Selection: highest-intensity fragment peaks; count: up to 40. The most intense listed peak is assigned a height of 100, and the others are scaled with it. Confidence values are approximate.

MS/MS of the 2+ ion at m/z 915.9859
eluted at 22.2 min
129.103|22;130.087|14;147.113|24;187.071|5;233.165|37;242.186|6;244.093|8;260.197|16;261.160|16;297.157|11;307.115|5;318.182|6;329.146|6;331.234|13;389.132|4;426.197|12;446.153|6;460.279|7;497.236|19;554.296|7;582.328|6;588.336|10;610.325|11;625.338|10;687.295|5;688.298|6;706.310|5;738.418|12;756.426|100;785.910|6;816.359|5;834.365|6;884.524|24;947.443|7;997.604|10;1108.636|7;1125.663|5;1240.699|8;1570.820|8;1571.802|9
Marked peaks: y1 +K 147.113; y2 +L 260.197; y3 +A 331.234; y4 +E 460.279; y6 +GA 588.336; y8 +PA 756.426; y9 +K 884.524; y10 +L 997.604; y11 +Q 1125.663; y12 +D 1240.699; y16 1570.820; y16++ 785.910; b2 +LF 261.160; b3 +G 318.182; b7 706.310; b8 +Q 834.365; b9 +L 947.443; y1-H2O 129.103; y1-NH3 130.087; y2-H2O 242.186; y8-H2O 738.418; y11-NH3 1108.636; b7-H2O 688.298; b8-H2O 816.359; a2 233.165; int. GE 187.071; int. DQ 244.093; int. PAGA 297.157; int. AGAE 329.146; int. SGED 389.132; int. PAGAE 426.197; int. PAGAEA 497.236
Candidates, best first:
* LFGSGEDQLKPAGAEALK - 0.99
Chemical formula: C81H131N21O27
Mass error: +2.7 ppm
Cleavages seen: 12 of 17
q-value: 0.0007
From protein: Putative Outer membrane protein, OmpA/MotB family (NITMOv2_0198, A0A0K2G6R5)
Location: 307-324

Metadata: The analysed material came from Nitrospira moscoviensis. Sample conditions: strain: M-1; genome: NZ_CP011801.1; material: cells; medium: NOB mineral salts medium with nitrite; setting: membrane bioreactor, steady state; extract: membrane protein fraction (DDM solubilised). Digestion was done with trypsin. The instrument used was Q Exactive.